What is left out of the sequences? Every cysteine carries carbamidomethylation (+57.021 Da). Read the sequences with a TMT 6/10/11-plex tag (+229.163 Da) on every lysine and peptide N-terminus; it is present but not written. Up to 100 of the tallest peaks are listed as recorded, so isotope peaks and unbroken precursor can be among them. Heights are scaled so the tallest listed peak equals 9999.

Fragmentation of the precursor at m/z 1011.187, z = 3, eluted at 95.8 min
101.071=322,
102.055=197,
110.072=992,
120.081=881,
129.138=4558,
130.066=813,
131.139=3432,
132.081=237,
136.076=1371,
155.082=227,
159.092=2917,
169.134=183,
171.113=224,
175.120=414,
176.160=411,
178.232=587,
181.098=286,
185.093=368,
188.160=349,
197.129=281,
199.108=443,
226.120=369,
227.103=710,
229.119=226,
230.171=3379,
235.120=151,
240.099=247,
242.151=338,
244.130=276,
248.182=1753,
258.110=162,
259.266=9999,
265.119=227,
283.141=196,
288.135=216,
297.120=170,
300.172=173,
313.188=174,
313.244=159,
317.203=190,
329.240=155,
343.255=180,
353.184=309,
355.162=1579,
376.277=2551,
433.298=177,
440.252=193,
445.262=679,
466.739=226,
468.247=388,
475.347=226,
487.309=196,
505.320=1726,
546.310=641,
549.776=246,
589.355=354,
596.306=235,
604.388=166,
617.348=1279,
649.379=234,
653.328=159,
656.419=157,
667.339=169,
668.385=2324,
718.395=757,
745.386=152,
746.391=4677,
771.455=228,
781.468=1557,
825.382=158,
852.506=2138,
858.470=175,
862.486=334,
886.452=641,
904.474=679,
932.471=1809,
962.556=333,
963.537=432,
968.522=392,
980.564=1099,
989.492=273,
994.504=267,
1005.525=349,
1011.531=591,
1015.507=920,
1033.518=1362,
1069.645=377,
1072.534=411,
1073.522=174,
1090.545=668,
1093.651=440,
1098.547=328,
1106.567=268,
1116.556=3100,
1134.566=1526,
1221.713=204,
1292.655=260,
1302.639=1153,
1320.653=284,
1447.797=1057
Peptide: SQTAEWTTWYTPEQLQALYEK
Conf.: 99%
Mods: only the fixed ones
Theoretical neutral mass: 3030.5380 Da
Intensity explained: 68%
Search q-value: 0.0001
Protein's organism: Bacillus subtilis
Assignments:
y1	376.277
y2	505.320
y3	668.385
y4	781.468
y5	852.506
y6	980.564
y7	1093.651
y8	1221.713
y10	1447.797
b1	317.203
b2	445.262
b3	546.310
b4	617.348
b5	746.391
b6	932.471
b7	1033.518
b8	1134.566
b9	1320.653
y2-H2O	487.309
y6-H2O	962.556
y6-NH3	963.537
b7-H2O	1015.507
b8-H2O	1116.556
b9-H2O	1302.639
a4	589.355
a5	718.395
a6	904.474
a7	1005.525
a8	1106.567
a9	1292.655
internal TP-CO	171.113
internal TP-H2O	181.098
internal TP	199.108
internal PE	227.103
internal EQ-H2O	240.099
internal QL	242.151
internal EQ	258.110
internal YT	265.119
internal WT	288.135
internal LQA	313.188
internal PEQ	355.162
internal PEQL	468.247
internal PEQLQ	596.306
internal PEQLQA	667.339
immonium Q	101.071
immonium E	102.055
immonium Y	136.076
immonium W	159.092
intact tag	230.171
reporter ion	129.138
reporter ion	131.139

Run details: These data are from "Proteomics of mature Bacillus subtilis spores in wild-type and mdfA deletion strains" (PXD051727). Sample species: Bacillus subtilis PY79. The sample: strain: PY79; material: mature spores; extract: high pH reversed-phase peptide fraction; fraction: 5. Enzymatic digestion was performed using trypsin. Analysis was carried out on Orbitrap Fusion.